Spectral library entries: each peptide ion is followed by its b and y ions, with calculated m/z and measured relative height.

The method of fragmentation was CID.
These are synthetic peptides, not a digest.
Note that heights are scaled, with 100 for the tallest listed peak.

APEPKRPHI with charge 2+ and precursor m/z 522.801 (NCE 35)
169.097, 9 = b2
262.147, 1 = b5++
269.161, 5 = y2
298.140, 21 = b3
325.708, 1 = y5++
366.214, 16 = y3
374.235, 49 = y6++
388.724, 1 = b7++
395.193, 1 = b4
438.756, 8 = y7++
457.254, 46 = b8++
487.283, 41 = y8++
522.315, 1 = y4
650.410, 3 = y5
679.389, 13 = b6
747.462, 100 = y6
776.441, 1 = b7
876.505, 20 = y7
913.500, 1 = b8
973.558, 1 = y8

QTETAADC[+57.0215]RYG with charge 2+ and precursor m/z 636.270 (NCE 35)
230.114, 5 = b2
239.103, 5 = y2
359.156, 4 = b3
371.153, 1 = y6++
395.204, 13 = y3
457.195, 9 = y8++
460.204, 3 = b4
517.222, 7 = b9++
521.717, 3 = y9++
531.241, 7 = b5
555.234, 69 = y4
572.240, 2 = y10++
598.754, 20 = b10++
602.278, 5 = b6
670.261, 86 = y5
717.305, 11 = b7
741.298, 100 = y6
812.336, 38 = y7
877.336, 1 = b8
913.383, 27 = y8
1033.437, 3 = b9
1042.426, 17 = y9
1143.474, 1 = y10

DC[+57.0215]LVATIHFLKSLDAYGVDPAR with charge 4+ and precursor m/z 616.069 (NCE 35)
172.108, 1 = y3++
175.119, 1 = y1
229.622, 1 = y4++
246.156, 1 = y2
276.065, 15 = b2
279.156, 3 = y5++
307.666, 2 = y6++
343.209, 51 = y3
389.149, 15 = b3
389.198, 15 = y7++
424.717, 1 = y8++
431.226, 1 = y12+++
458.236, 41 = y4
462.580, 1 = b12+++
468.921, 1 = y13+++
482.230, 2 = y9++
488.217, 7 = b4
500.274, 2 = b13+++
529.260, 2 = b9++
538.617, 2 = b14+++
557.304, 11 = y5
559.254, 9 = b5
562.296, 3 = b15+++
563.630, 5 = y15+++
582.288, 1 = y11++
635.657, 16 = b17+++
646.336, 2 = y12++
658.686, 23 = y18+++
660.302, 3 = b6
691.709, 52 = y19+++
702.878, 2 = y13++
707.022, 14 = b19+++
729.404, 100 = y20+++
739.373, 3 = b20+++
749.908, 4 = b13++
773.386, 4 = b7
776.412, 3 = y14++
777.389, 5 = y7
807.421, 3 = b14++
842.940, 7 = b15++
844.941, 4 = y15++
848.426, 2 = y8
901.483, 1 = y16++
910.445, 2 = b8
924.472, 14 = b16++
952.982, 35 = b17++
963.453, 2 = y9
987.526, 2 = y18++
1002.517, 2 = b18++
1037.060, 1 = y19++
1057.514, 1 = b9
1060.030, 2 = b19++
1076.537, 1 = y10
1093.602, 1 = y20++
1163.569, 1 = y11
1170.598, 5 = b10
1173.617, 1 = y21++
1291.664, 1 = y12
1298.693, 1 = b11
1404.748, 1 = y13

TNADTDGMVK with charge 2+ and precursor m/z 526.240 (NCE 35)
216.098, 35 = b2
246.181, 5 = y2
275.139, 1 = y5++
287.135, 15 = b3
377.222, 3 = y3
402.162, 7 = b4
418.695, 2 = y8++
434.243, 7 = y4
475.716, 8 = y9++
503.210, 8 = b5
549.270, 11 = y5
618.237, 3 = b6
650.318, 33 = y6
675.258, 1 = b7
765.345, 44 = y7
806.299, 3 = b8
836.382, 100 = y8
905.367, 8 = b9
950.425, 2 = y9

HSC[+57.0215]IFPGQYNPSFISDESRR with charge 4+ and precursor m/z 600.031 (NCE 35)
175.119, 1 = y1
183.103, 1 = y4+++
221.445, 1 = y5+++
225.098, 1 = b2
249.610, 1 = b4++
250.456, 1 = y6+++
274.151, 1 = y4++
288.151, 1 = y7+++
323.144, 12 = b5++
331.664, 1 = y5++
337.174, 1 = y8+++
366.184, 1 = y9+++
371.671, 1 = b6++
375.180, 1 = y6++
385.129, 2 = b3
398.535, 1 = y10+++
400.181, 2 = b7++
418.252, 1 = y3
436.549, 1 = y11+++
464.211, 2 = b8++
490.904, 3 = y12+++
498.213, 27 = b4
505.257, 1 = y8++
533.590, 3 = y13+++
545.742, 6 = b9++
552.597, 1 = y14+++
584.948, 100 = y15+++
633.971, 7 = y16+++
645.281, 35 = b5
651.290, 1 = b11++
654.321, 9 = y11++
662.322, 1 = y5
671.666, 1 = y17+++
725.009, 1 = y18+++
735.852, 21 = y12++
741.669, 1 = b19+++
742.334, 1 = b6
754.020, 1 = y19+++
768.340, 1 = b13++
799.882, 8 = y13++
828.392, 10 = y14++
862.438, 1 = y7
868.398, 5 = b15++
876.919, 77 = y15++
925.912, 1 = b16++
927.414, 2 = b8
1033.949, 1 = b18++
1090.477, 1 = b9
1112.000, 1 = b19++
1204.520, 1 = b10
1307.634, 1 = y11

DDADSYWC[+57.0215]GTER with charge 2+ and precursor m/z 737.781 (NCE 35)
231.061, 5 = b2
302.098, 8 = b3
304.162, 6 = y2
404.674, 1 = y6++
405.209, 6 = y3
417.125, 13 = b4
462.231, 45 = y4
486.206, 6 = y7++
504.157, 15 = b5
529.722, 1 = y8++
587.235, 3 = y9++
622.261, 74 = y5
622.754, 74 = y10++
667.221, 37 = b6
680.267, 1 = y11++
808.341, 100 = y6
853.300, 31 = b7
971.404, 40 = y7
1013.331, 24 = b8
1058.436, 35 = y8
1070.352, 3 = b9
1171.400, 7 = b10
1173.463, 20 = y9
1244.500, 2 = y10
1300.442, 5 = b11